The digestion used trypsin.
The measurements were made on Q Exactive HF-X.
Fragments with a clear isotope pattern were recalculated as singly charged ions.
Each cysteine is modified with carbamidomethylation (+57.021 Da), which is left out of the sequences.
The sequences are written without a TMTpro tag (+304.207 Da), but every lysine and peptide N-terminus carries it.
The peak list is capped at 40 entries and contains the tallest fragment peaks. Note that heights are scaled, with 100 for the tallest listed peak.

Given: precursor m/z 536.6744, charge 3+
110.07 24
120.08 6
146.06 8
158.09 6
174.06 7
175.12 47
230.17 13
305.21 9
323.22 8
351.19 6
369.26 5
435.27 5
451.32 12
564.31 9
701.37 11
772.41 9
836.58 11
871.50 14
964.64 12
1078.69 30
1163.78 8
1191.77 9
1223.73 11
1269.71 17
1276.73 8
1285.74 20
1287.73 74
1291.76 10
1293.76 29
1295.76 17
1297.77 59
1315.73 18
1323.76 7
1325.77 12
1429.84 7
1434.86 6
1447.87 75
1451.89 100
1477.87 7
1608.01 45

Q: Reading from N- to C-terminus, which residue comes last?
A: It is arginine (R).

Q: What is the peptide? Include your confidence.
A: KVQNILER
Confidence: 0.95

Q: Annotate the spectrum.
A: y1-NH3 (158.09) | y1 (175.12) | whole tag (305.21) | b1^2 (369.26) | b2 (836.58) | y7 (871.50) | b3 (964.64) | b4 (1078.69) | a5 (1163.78) | b5 (1191.77) | precursor (1608.01)

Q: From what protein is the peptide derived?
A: BAG family molecular chaperone regulator 3 isoform X1 (BAG3, A0A9F2R0U2), residues 463 to 470.

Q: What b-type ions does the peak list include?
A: b1, b2, b3, b4 and b5.

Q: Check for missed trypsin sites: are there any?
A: The count is 1, after K1.

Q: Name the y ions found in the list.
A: y1 and y7.